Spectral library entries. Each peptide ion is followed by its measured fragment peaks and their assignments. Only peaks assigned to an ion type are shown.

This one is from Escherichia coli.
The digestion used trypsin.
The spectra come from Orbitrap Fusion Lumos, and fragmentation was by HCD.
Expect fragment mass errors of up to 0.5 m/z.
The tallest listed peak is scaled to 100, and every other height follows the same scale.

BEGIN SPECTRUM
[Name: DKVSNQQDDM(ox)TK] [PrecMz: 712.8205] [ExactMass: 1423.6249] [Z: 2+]
      m/e      Int. annotation
-----------------------------
   129.08       100    y1-H2O
   226.09        74    b2-H2O
   244.19        52        b2
   325.21        34    b3-H2O
   343.15        60        b3
   395.25        23        y3
   510.34        36        y4
   544.21        18        b5
   655.27        19 b6-NH3 or y11^2+
   672.18        35        b6
   753.31        23        y6
  1082.53        39        y9
  1181.64        30       y10
END SPECTRUM
Confidence: very high, 99%